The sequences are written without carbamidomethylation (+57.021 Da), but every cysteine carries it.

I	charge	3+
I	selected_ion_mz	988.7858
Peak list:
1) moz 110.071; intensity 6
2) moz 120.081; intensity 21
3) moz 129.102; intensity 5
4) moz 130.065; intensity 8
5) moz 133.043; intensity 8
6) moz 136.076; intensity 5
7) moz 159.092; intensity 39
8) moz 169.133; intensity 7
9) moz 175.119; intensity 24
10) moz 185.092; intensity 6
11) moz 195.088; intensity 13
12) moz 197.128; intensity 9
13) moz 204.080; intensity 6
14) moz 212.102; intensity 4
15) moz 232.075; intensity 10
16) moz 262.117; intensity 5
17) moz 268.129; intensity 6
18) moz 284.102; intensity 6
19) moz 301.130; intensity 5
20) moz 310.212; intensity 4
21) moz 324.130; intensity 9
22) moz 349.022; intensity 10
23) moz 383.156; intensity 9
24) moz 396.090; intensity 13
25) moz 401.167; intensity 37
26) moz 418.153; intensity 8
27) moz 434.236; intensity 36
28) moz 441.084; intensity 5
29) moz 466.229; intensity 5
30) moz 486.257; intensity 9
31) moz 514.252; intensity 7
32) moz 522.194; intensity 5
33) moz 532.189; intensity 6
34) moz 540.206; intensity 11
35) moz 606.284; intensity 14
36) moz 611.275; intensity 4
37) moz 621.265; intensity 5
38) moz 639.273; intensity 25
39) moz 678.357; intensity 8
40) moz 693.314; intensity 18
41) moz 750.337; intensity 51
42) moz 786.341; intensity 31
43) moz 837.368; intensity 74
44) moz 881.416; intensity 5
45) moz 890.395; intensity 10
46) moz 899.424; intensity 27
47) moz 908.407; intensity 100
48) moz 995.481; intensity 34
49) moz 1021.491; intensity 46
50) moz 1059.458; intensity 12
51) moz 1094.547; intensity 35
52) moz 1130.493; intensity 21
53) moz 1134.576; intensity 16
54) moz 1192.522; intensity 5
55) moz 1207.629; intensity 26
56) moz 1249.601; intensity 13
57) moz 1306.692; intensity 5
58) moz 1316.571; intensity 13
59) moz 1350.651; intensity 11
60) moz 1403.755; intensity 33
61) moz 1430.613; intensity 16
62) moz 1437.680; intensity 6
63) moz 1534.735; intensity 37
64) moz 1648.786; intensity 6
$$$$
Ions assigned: y(1)+ = 175.119, y(4)+ = 434.236, y(6)+ = 606.284, y(7)+ = 693.314, y(8)+ = 750.337, y(9)+ = 837.368, y(10)+ = 908.407, y(11)+ = 1021.491, y(12)+ = 1134.576, y(13)+ = 1249.601, y(14)+ = 1350.651, y(15)+ = 1437.680, y(16)+ = 1534.735, y(17)+ = 1648.786, b(2)+ = 195.088, b(3)+ = 324.130, b(5)+ = 540.206, b(6)+ = 639.273, b(7)+ = 786.341, b(8)+ = 899.424, b(9)+ = 1059.458, b(10)+ = 1130.493, b(11)+ = 1316.571, b(12)+ = 1430.613, y(10)-H2O+ = 890.395, b(5)-H2O+ = 522.194, b(6)-H2O+ = 621.265, b(8)-H2O+ = 881.416, a(6)+ = 611.275, int. PS = 185.092, int. CA-CO = 204.080, int. NP = 212.102, int. CA = 232.075, int. WN = 301.130, int. PSTD = 401.167, int. CAW = 418.153, int. PSTDL = 514.252, H immonium = 110.071, F immonium = 120.081, C(cam) immonium = 133.043, W immonium = 159.092
Possible sequences: {"GHESEVFICAWNPSTDLLASGSGDSTAR": "high, 99%"}
Molecular formula: C125H190N36O46S
Monoisotopic mass: 2963.3356 Da
Mass error: +0.0 ppm
Bonds covered: 22 of 27
Precursor neutral mass: 2963.336 Da
Order not fixed by the main ion series: G1-H2, S4-E5, G23-D24, S25-A27

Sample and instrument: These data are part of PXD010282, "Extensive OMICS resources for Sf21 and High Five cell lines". The study's record names Spodoptera frugiperda and Trichoplusia ni. The sample: strain: Sf21; material: cells; extract: tryptic peptides, high pH reversed-phase prefractionated; method: MaxQuant Andromeda peak list, HCD FTMS. Digest: trypsin. The peak lists were processed by MaxQuant, which moves fragments of known charge to their 1+ m/z.